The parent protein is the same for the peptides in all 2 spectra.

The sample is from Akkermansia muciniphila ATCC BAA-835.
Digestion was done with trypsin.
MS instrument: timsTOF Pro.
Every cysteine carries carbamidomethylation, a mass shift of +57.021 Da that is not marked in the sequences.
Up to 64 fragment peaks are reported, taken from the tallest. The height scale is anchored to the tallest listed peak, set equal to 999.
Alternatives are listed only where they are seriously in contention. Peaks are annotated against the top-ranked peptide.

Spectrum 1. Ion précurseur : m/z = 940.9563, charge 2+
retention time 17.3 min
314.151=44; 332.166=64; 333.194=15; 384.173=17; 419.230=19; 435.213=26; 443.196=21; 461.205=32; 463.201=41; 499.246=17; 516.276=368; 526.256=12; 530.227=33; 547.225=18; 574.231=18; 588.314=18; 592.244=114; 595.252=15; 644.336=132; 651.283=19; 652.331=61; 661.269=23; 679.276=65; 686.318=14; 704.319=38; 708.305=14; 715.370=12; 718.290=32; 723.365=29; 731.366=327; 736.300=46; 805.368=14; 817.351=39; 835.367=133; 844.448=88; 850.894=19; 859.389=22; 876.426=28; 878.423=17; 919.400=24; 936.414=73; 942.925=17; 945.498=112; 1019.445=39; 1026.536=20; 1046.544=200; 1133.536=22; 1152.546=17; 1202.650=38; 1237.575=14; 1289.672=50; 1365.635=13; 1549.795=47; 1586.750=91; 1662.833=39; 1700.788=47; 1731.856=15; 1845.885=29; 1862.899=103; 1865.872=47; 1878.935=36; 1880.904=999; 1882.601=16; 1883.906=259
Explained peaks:
516.28,y5+
644.34,y7+
731.37,y8+
844.45,y9+
945.50,y10+
1046.54,y11+
1289.67,y14+
1662.83,y17+
332.17,b3+
463.20,b4+
592.24,b5+
679.28,b6+
736.30,b7+
835.37,b8+
936.41,b9+
1237.58,b12+
1365.64,b14+
499.25,y5-NH3+
1731.86,y18-H2O+
314.15,b3-H2O+
574.23,b5-H2O+
661.27,b6-H2O+
718.29,b7-H2O+
817.35,b8-H2O+
1019.45,b10-H2O+
651.28,a6+
708.31,a7+
1880.90,precursor+
461.21,int SLME
Rank 1: MSLMESGVTTISGAPSGQK (confidence 0.99)

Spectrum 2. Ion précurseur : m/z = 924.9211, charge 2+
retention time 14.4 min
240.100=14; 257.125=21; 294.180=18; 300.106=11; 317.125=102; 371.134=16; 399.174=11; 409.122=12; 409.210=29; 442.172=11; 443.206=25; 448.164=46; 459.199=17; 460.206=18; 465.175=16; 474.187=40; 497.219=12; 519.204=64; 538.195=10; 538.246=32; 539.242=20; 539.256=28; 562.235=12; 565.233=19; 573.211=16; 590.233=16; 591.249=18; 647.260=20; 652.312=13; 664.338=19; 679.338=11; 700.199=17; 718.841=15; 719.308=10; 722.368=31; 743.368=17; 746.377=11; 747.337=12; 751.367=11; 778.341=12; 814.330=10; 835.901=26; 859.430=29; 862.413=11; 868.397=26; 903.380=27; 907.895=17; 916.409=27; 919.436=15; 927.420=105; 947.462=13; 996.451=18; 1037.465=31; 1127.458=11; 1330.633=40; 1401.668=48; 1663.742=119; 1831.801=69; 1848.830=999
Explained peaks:
294.18,y2+
409.21,y3+
538.25,y4+
722.37,y6+
859.43,y7+
1330.63,y12+
1401.67,y13+
1663.74,y15+
317.13,b3+
448.16,b4+
519.20,b5+
590.23,b6+
647.26,b7+
903.38,b9+
1127.46,b11+
778.34,b15++
300.11,b3-NH3+
573.21,b6-NH3+
591.25,b12-NH3++
916.41,precursor-NH3++
1848.83,precursor+
257.13,int AGQ
Rank 1: NAMMAAGQQSHALEDFK (confidence 0.99)

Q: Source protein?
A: Tetratricopeptide repeat protein (Amuc_0965, B2UQR2).

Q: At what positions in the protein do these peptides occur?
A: MSLMESGVTTISGAPSGQK (183-201), NAMMAAGQQSHALEDFK (461-477).

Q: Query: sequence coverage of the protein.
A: They cover 36 of 624 residues (6%).